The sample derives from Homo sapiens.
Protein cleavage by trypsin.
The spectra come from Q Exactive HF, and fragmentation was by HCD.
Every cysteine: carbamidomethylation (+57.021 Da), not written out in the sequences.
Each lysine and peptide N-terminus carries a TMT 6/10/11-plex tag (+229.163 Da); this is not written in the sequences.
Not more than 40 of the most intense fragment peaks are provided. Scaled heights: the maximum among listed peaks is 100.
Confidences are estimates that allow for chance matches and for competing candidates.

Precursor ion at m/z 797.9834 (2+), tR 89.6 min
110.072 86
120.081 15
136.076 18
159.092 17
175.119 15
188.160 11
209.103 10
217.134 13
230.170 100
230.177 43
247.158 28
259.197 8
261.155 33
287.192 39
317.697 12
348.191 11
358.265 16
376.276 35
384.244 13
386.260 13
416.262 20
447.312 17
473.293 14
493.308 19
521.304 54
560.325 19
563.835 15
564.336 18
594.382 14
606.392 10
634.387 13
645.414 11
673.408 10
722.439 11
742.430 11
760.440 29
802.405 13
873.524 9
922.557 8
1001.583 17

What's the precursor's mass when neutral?
Result 1593.952 Da; calc: (m/z − 1.00728) × 2.

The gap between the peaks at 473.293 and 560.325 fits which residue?
For a gap of 87.032, the match is serine (S), with residue mass 87.032.

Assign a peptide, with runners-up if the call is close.
GVSSLSIQFAK (99%)

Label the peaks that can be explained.
376.276: y1
447.312: y2
594.382: y3
722.439: y4
922.557: y6
287.192: b1
386.260: b2
473.293: b3
560.325: b4
673.408: b5
760.440: b6
873.524: b7
1001.583: b8
742.430: b6-H2O
259.197: a1
358.265: a2
645.414: a5
120.081: immonium F
230.170: intact tag
Likely interfering peptide: GPHLVQSDGTVPFWAHAGNAIPSSDQIR (4+), giving y1 175.119, b2 384.244, y3 416.262, b3 521.304, b4 634.387, y7 802.405